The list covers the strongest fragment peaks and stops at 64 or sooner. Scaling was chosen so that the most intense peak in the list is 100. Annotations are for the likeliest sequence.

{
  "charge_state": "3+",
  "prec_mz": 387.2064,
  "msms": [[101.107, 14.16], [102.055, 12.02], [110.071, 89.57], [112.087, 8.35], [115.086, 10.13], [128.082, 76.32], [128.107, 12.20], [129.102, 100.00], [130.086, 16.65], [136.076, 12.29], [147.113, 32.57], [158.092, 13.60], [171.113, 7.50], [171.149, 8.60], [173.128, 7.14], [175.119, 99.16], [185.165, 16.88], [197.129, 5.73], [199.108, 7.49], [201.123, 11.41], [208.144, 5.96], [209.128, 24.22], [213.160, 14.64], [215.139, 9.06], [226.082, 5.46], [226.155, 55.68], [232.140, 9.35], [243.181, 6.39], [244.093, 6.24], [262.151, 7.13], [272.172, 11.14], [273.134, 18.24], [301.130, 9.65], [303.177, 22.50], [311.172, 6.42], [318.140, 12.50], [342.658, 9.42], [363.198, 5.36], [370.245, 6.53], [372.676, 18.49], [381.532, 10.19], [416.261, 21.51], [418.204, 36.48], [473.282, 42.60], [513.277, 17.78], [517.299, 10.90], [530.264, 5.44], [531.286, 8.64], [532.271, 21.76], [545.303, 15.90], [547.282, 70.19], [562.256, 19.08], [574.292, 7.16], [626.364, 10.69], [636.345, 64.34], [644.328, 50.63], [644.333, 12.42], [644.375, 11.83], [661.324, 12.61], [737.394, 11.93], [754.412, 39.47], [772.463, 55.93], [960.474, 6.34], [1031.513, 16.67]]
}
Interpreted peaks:
| m/z | ion |
|---|---|
| 101.107 | a1 |
| 102.055 | immonium E |
| 112.087 | immonium R-NH3 |
| 158.092 | y1-NH3 |
| 175.119 | y1 |
| 232.140 | y2 |
| 303.177 | y3 |
| 372.676 | b7++ |
| 381.532 | parent-NH3+++ |
| 416.261 | y4 |
| 545.303 | y5 |
| 960.474 | y9 |
| 1031.513 | y10 |
Best match: KADGDKELAGR - secure, 99%
Modified residues: none | Chemical formula: C47H82N16O18 | Precursor error: -1.7 ppm | Intensity explained: 19% | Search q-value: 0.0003 | Measured neutral mass: 1158.597 Da | Stretches of unproven order: D3-K6

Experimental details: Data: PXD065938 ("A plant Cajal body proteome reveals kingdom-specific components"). The sample derives from Nicotiana benthamiana. Sample details: material: leaf nuclear fractions and isolated Cajal bodies; extract: fluorescence-activated sorted nuclei and particles, crosslink reversed; method: label-free, Orbitrap Exploris 480, top20 HCD; pooled peak list. Peptides were produced with trypsin as the protease. Multiply charged fragments may be listed at their singly charged m/z, since the data were charge-deconvoluted.